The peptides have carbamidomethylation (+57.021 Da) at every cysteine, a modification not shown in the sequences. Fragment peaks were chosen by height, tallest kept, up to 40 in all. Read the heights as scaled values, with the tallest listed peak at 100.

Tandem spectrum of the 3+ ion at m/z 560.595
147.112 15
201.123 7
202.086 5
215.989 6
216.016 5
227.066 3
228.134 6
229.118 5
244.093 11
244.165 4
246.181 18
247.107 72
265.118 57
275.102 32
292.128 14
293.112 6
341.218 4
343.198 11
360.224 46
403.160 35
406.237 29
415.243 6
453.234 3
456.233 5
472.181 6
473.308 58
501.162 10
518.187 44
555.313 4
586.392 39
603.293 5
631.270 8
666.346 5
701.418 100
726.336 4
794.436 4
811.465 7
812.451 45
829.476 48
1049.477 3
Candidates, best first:
1. VESTDVSDLMHQYR: 60%
2. other: 40%
Observed mass: 1678.763 Da
Peak identities:
| m/z | ion |
|---|---|
| 201.123 | a2 |
| 229.118 | b2 |
| 603.293 | y4 |
| 726.336 | y12(2+) |
| 1049.477 | y8 |
Probable co-eluting peptide: EYQDLLNVK, 2+, precursor 561.30. Ions: y1 147.112, y2 246.181, b2 293.112, y3 360.224, y4 473.308, y5 586.392, y6 701.418, y7 829.476

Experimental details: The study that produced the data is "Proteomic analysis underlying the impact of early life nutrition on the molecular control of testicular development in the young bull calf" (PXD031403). This sample is of Bos taurus origin. Proteins were subjected to digestion with trypsin. Peptides were fragmented with HCD and the spectra were recorded on Q Exactive.